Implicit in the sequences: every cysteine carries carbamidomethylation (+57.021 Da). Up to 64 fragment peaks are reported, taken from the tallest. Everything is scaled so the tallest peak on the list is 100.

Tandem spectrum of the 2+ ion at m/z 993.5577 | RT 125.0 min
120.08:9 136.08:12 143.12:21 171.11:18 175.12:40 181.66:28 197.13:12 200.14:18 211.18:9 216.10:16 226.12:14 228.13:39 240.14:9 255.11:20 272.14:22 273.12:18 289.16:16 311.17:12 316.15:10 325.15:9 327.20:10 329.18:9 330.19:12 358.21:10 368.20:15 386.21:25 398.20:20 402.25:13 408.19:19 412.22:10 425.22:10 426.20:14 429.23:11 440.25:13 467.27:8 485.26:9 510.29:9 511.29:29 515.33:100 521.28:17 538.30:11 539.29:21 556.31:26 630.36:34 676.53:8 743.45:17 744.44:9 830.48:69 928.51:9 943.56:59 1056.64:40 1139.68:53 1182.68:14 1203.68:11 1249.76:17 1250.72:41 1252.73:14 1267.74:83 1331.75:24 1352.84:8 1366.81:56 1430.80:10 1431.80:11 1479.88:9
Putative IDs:
#1 AVGTNLVQM(ox)ILSIDLLNR | 99%
Elemental formula: C86H152N24O27S; Theoretical neutral mass: 1985.0979 Da; Mass error: +1.5 ppm; Intensity explained: 68%; Bond coverage: 14 of 17; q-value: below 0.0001; Residues the ladder does not order: A1-V2, N5-L6, S12-I13
Annotation:
120.08 9 ?
136.08 12 ?
143.12 21 a2+
171.11 18 b2+
175.12 40 y1+
181.66 28 ?
197.13 12 ?
200.14 18 a3+
211.18 9 ?
216.10 16 int(TN)
226.12 14 ?
228.13 39 b3+
240.14 9 ?
255.11 20 int(GTN-H2O)
272.14 22 y2-NH3+
273.12 18 int(GTN)
289.16 16 y2+
311.17 12 ?
316.15 10 int(SID)
325.15 9 ?
327.20 10 int(NLV)
329.18 9 b4+
330.19 12 ?
358.21 10 ?
368.20 15 ?
386.21 25 int(GTNL)
398.20 20 ?
402.25 13 y3+
408.19 19 ?
412.22 10 ?
425.22 10 b5-H2O+
426.20 14 b5-NH3+
429.23 11 int(LSID)
440.25 13 ?
467.27 8 ?
485.26 9 ?
510.29 9 ?
511.29 29 ?
515.33 100 y4+
521.28 17 ?
538.30 11 b6-H2O+
539.29 21 b6-NH3+
556.31 26 b6+
630.36 34 y5+
676.53 8 ?
743.45 17 ?
744.44 9 ?
830.48 69 y7+
928.51 9 ?
943.56 59 y8+
1056.64 40 y9+
1139.68 53 y10-CH4SO+
1182.68 14 ?
1203.68 11 y10+
1249.76 17 ?
1250.72 41 ?
1252.73 14 ?
1267.74 83 y11-CH4SO+
1331.75 24 y11+
1352.84 8 ?
1366.81 56 y12-CH4SO+
1430.80 10 y12+
1431.80 11 y12+ isotope
1479.88 9 ?

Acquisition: Material from Mycobacterium tuberculosis H37Rv was analysed. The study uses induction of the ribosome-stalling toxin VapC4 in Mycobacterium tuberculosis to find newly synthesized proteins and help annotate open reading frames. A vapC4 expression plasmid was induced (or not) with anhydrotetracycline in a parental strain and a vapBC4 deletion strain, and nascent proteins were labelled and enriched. Peptides were produced with trypsin as the protease. The instrument used was Orbitrap Eclipse.